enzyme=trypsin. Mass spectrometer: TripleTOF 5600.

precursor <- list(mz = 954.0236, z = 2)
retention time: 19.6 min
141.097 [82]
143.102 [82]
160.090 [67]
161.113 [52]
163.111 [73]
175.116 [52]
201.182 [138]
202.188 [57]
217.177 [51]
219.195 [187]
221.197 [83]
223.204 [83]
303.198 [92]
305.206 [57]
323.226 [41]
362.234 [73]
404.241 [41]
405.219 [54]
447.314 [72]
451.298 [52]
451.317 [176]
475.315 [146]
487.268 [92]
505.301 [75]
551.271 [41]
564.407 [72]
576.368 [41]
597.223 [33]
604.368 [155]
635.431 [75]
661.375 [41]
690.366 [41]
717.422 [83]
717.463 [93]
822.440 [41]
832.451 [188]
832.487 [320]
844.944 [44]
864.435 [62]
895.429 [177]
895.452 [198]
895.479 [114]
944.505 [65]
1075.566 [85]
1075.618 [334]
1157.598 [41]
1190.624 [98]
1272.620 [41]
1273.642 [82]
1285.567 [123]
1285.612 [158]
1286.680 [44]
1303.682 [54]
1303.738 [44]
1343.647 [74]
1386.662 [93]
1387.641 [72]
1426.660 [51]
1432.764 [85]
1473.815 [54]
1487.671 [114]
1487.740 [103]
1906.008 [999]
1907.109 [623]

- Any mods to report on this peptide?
  Yes, it bears an iTRAQ 8-plex tag on the N-terminus and an iTRAQ 8-plex tag on K12.

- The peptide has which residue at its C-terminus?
  It is lysine (K).

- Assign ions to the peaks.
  [(362.234, "b1"), (451.317, "y1"), (475.315, "b2"), (564.407, "y2"), (576.368, "a3"), (604.368, "b3"), (635.431, "y3"), (832.487, "b5"), (1075.618, "y7"), (1157.598, "b8"), (1190.624, "y8"), (1272.620, "b9"), (1286.680, "y9-NH3"), (1303.738, "y9"), (1432.764, "y10")]

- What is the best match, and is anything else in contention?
  (itraq8)-GLEIDPNNDALK(itraq8)
Confidence: 99%

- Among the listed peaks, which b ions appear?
  b1, b2, b3, b5, b8 and b9.

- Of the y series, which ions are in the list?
  y1, y2, y3, y7, y8, y9 and y10.